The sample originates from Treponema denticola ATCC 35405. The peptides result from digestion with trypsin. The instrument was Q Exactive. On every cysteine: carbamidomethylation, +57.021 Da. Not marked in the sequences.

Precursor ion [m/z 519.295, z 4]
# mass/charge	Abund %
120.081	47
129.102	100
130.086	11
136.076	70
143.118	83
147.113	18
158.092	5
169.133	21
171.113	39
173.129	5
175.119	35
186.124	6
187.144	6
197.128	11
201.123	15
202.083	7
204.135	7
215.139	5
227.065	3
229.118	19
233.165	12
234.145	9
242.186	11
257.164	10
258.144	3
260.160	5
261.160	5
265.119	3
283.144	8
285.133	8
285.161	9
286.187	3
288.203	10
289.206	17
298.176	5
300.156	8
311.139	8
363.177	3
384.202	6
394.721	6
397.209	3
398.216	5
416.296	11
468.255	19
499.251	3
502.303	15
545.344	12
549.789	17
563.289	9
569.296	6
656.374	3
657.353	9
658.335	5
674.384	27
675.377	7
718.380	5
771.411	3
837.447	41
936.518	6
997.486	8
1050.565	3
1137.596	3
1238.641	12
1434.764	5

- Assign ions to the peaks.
  y(1) +R 175.119
y(3) +LK 416.296
y(4) +E 545.344
y(5) +E 674.384
y(6) +Y 837.447
y(7) +V 936.518
y(8) +N 1050.565
y(9) +S 1137.596
y(9)^2 569.296
y(10) +T 1238.641
y(12) +PV 1434.764
b(2) +VA 171.113
y(1)-NH3 158.092
y(2)-NH3 286.187
y(5)-H2O 656.374
y(5)-NH3 657.353
a(2) 143.118
a(3) 242.186
internal PV-CO 169.133
internal VT-CO 173.129
internal PV 197.128
internal VT 201.123
internal SN 202.083
internal VE 229.118
internal PVT 298.176
internal AVE 300.156
internal PVTSN 499.251
Y immonium 136.076

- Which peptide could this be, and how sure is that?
  * VAVELKPVTSNVYEELKR (firm)

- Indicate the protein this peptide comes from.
  Transglutaminase-like domain-containing protein (TDE_1826, Q73LN6), residues 44 to 61.

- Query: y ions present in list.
  y1, y3, y4, y5, y6, y7, y8, y9, y10 and y12.

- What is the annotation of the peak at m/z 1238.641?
  m/z 1238.641 is assigned as y(10), that is, the last 10 residues (TSNVYEELKR), charge 1+.